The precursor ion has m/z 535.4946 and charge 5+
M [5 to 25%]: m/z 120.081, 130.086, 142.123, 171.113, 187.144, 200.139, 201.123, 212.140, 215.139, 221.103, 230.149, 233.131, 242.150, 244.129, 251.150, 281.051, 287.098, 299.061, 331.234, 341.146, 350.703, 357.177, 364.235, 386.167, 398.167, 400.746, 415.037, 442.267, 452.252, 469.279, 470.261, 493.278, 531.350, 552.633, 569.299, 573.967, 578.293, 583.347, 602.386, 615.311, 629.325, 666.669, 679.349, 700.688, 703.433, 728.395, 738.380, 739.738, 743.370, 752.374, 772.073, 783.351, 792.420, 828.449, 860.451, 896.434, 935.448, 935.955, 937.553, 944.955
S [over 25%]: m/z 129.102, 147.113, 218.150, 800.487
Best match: LTKDGNVLLHEM[Oxidation]QIQHPTASLIAK, probability 0.99
Molecular formula: C117H197N33O36S | Theoretical neutral mass: 2672.4320 Da | Precursor error: +1.7 ppm | Cleavages seen: 12 of 23 | Source protein: T-complex protein 1 subunit zeta (CCT6A, P40227) | Position in protein: 56-79 | Observed mass: 2672.437 Da
Explained peaks: 147.113 y1, 218.150 y2, 331.234 y3, 531.350 y5, 602.386 y6, 703.433 y7, 800.487 y8, 400.746 y8++, 937.553 y9, 469.279 y9++, 860.451 y15++, 573.967 y15+++, 215.139 b2, 629.325 b6, 728.395 b7, 129.102 y1-H2O, 130.086 y1-NH3, 200.139 y2-H2O, 201.123 y2-NH3, 828.449 y15-CH4SO++, 187.144 a2, 212.140 int(TK-H2O), 230.149 int(TK), 242.150 int(QI), 244.129 int(KD), 251.150 int(LH), 287.098 int(DGN), 357.177 int(PTAS), 364.235 int(LLH), 386.167 int(DGNV), 470.261 int(PTASL), 493.278 int(LLHE), 583.347 int(PTASLI)

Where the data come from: Species: Homo sapiens. Recorded for this sample: clinical group: histologically normal; time: fetal; material: ovary; extract: basic reversed-phase peptide fractionation; method: basic reversed-phase fractionation, LTQ Orbitrap Elite; fraction: 14. Proteolytic enzyme: trypsin. Tandem mass spectra were obtained by HCD.